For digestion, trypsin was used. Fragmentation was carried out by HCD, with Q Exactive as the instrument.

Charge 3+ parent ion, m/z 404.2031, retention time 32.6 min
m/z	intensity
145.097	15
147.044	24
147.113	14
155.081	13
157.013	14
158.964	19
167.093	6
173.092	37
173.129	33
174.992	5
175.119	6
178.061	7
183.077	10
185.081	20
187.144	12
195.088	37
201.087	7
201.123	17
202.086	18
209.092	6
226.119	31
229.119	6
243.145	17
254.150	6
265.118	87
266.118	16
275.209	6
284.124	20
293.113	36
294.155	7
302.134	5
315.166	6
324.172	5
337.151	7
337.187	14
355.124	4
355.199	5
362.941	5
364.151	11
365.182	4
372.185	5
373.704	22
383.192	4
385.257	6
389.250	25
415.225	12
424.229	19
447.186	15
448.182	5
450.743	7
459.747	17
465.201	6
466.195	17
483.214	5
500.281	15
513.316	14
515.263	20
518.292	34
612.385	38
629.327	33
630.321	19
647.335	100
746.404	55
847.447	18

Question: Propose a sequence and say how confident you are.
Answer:
- YEATVEENKK 99%

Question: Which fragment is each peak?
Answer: y1 at 147.113, y2 at 275.209, y3 at 389.250, y4 at 518.292, y5 at 647.335, y5^2 at 324.172, y6 at 746.404, y6^2 at 373.704, y7 at 847.447, y7^2 at 424.229, y8^2 at 459.747, b2 at 293.113, b3 at 364.151, b4 at 465.201, y4-18 at 500.281, y5-18 at 629.327, y5-18^2 at 315.166, y7-18^2 at 415.225, y8-18^2 at 450.743, y9-18^2 at 515.263, b4-18 at 447.186, a2 at 265.118, internal-AT-28 at 145.097, internal-AT-18 at 155.081, internal-AT at 173.092, internal-TV-28 at 173.129, internal-EA-18 at 183.077, internal-EA at 201.087, internal-TV at 201.123, internal-VE at 229.119, internal-NK at 243.145, internal-EAT-18 at 284.124, internal-EAT at 302.134, internal-ENK at 372.185
Probable co-eluting peptide: GHVQPIR (2+), giving y1 at 175.119, b2 at 195.088, b3 at 294.155, y3 at 385.257, y4 at 513.316, y5 at 612.385